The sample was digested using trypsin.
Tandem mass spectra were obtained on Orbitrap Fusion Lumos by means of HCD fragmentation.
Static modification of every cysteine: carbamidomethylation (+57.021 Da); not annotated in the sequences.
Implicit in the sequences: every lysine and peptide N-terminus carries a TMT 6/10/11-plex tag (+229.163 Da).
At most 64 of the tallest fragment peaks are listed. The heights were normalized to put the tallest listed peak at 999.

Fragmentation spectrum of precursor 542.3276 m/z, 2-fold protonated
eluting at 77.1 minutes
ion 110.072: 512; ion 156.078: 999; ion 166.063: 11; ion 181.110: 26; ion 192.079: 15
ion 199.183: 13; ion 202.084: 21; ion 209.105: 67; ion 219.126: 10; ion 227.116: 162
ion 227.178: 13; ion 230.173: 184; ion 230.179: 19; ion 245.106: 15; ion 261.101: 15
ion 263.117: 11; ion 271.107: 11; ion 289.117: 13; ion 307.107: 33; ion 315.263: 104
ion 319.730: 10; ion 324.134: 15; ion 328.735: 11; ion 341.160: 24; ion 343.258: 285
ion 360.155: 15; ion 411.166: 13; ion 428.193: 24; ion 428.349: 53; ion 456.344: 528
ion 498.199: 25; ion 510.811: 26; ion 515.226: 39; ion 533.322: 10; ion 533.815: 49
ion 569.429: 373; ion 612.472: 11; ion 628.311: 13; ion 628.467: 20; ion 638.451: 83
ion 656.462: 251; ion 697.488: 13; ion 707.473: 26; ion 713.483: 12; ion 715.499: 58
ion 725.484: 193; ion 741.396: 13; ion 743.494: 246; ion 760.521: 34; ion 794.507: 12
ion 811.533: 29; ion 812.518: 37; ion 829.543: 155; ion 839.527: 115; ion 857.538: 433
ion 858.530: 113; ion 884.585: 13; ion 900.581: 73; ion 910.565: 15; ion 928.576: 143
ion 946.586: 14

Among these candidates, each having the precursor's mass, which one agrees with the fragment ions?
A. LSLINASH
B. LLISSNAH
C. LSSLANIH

B

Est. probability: 99%
Peak annotations: y(1) = 156.08; y(2) = 227.12; y(3) = 341.16; y(4) = 428.19; y(5) = 515.23; y(6) = 628.31; y(7) = 741.40; b(1) = 343.26; b(2) = 456.34; b(3) = 569.43; b(4) = 656.46; b(5) = 743.49; b(6) = 857.54; b(7) = 928.58; y(2)-18 = 209.11; y(3)-17 = 324.13; y(4)-17 = 411.17; y(5)-17 = 498.20; b(4)-18 = 638.45; b(5)-18 = 725.48; b(6)-18 = 839.53; b(7)-18 = 910.57; a(1) = 315.26; a(2) = 428.35; a(4) = 628.47; a(5) = 715.50; a(6) = 829.54; a(7) = 900.58; precursor-18(2+) = 533.32; precursor-17(2+) = 533.82; LI-28 internal = 199.18; SN internal = 202.08; LI internal = 227.18; SSN-18 internal = 271.11; SSN internal = 289.12; SSNA internal = 360.16; H immonium = 110.07; cleaved tag = 230.17